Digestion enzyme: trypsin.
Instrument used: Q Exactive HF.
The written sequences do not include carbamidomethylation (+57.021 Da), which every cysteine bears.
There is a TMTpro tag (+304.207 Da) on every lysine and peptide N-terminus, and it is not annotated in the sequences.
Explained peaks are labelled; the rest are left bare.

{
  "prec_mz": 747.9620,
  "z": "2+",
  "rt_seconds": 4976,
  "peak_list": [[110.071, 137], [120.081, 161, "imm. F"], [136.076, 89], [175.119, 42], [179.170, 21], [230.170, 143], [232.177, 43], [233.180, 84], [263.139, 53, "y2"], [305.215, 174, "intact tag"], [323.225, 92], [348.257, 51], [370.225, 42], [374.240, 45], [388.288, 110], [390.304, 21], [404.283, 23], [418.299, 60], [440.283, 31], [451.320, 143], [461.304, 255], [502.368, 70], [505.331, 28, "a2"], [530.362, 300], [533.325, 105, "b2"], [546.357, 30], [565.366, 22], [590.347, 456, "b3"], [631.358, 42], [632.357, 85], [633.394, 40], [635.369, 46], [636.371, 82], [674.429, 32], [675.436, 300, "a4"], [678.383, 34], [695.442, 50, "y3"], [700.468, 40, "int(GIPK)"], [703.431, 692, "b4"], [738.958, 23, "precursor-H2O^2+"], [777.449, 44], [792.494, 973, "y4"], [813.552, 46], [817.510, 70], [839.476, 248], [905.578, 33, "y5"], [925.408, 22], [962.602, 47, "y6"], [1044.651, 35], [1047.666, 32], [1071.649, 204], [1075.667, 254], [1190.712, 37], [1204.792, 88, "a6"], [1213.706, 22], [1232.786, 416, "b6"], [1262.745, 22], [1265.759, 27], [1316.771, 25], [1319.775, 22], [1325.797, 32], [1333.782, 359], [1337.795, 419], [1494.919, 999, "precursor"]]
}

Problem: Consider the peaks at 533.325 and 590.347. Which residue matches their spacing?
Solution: A difference of 57.022 is observed; it matches glycine (G), residue mass 57.021.

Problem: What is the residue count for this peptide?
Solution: Length: 8 residues.

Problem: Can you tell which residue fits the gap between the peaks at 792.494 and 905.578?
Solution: That is a gap of 113.084, so it matches leucine or isoleucine (L/I) (residue mass 113.084).

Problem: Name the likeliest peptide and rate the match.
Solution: DLGIPKPF - 0.99

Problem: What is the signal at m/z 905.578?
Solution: The peak at m/z 905.578 is y5: the last 5 residues (IPKPF), charge 1+.

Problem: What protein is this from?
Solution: Protein-arginine deiminase type-2 (Padi2, P20717), residues 597 to 604.

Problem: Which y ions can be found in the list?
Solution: y2, y3, y4, y5 and y6.

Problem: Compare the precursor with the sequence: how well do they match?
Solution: -0.6 ppm, based on a calculated m/z of 747.9624.